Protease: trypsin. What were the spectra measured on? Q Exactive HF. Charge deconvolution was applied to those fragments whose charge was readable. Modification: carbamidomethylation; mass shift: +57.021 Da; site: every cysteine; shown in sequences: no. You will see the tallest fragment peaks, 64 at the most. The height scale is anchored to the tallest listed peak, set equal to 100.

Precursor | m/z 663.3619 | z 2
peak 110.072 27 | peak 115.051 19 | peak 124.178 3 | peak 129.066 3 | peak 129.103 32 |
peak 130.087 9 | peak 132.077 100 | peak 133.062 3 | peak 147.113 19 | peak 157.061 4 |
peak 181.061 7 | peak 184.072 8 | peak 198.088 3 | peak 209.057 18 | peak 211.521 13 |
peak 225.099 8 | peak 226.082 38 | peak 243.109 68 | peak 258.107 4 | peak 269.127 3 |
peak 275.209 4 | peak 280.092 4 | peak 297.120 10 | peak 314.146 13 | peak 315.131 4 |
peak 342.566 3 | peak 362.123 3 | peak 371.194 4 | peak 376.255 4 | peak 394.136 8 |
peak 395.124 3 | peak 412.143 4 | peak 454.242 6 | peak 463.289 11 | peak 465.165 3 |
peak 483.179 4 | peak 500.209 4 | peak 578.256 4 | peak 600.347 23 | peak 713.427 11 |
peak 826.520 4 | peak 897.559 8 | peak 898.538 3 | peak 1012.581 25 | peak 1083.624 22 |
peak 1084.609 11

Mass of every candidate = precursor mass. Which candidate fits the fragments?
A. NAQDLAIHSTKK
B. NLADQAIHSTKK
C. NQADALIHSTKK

(C)
How many b and y ions does each candidate match? 9 for A, 6 for B and 13 for C.

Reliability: confident
Fragment ions: 243.11 [b2], 226.08 [b2-NH3], 129.10 [y1-H2O], 110.07 [immonium H], 1012.58 [y9], 600.35 [y5], 1083.62 [y10], 147.11 [y1], 314.15 [b3], 713.43 [y6], 463.29 [y4], 297.12 [b3-NH3], 130.09 [y1-NH3], 225.10 [b2-H2O], 897.56 [y8], 454.24 [internal HSTK], 412.14 [b4-NH3], 275.21 [y2], 826.52 [y7], 483.18 [b5-NH3], 376.26 [y3], 371.19 [internal ADAL], 500.21 [b5], 258.11 [internal ADA], 315.13 [internal QAD]